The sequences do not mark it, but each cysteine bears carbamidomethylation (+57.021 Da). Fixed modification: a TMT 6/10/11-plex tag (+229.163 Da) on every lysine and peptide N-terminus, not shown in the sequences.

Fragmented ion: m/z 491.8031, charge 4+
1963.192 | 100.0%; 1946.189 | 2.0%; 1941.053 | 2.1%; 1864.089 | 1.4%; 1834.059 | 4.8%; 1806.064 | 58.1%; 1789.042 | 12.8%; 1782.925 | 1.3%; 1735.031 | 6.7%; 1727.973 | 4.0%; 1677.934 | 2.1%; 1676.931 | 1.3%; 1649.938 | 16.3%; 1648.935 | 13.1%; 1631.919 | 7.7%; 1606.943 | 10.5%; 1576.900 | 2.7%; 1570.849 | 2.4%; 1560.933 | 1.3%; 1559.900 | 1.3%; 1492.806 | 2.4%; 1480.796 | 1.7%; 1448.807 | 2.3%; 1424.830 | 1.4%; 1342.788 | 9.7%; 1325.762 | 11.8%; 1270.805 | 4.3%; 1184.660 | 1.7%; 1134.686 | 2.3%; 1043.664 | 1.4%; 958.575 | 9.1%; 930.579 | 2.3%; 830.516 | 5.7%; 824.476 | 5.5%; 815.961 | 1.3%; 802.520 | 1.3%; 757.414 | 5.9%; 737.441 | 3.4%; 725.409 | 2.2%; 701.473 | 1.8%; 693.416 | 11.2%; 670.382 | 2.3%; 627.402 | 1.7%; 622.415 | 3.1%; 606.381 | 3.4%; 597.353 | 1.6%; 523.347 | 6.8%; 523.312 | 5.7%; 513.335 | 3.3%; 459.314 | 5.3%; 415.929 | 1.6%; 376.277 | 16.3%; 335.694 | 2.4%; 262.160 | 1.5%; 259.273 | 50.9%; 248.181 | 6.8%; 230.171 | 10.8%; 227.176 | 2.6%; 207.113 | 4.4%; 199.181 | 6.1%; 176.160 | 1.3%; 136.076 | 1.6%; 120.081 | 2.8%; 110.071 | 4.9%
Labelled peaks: 376.28 y1, 523.35 y2, 622.42 y3, 737.44 y4, 1134.69 y7, 701.47 b2, 830.52 b3, 958.58 b4, 1342.79 b7, 1325.76 b7-NH3, 1424.83 b8-NH3, 802.52 a3, 930.58 a4, 120.08 immonium F, 230.17 tag ion
Call: NKEQIRDVFK
Certainty: 99%
Chemical formula: C80[13C]12H153N20[15N]3O23
Mass error: +0.5 ppm
Cleavages seen: 7 of 9
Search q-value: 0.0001
Taxon: Bacillus subtilis
Order not fixed by the main ion series: N1-K2, I5-R6

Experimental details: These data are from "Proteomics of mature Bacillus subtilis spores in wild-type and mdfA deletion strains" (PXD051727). Organism(s): Bacillus subtilis PY79. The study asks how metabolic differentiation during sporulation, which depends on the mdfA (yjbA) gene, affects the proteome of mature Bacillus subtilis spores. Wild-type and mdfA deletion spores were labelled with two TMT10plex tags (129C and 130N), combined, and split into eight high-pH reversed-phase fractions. Sample conditions: strain: PY79; material: mature spores; extract: high pH reversed-phase peptide fraction; fraction: 6. The protease here was trypsin. The peptides were measured on Orbitrap Fusion.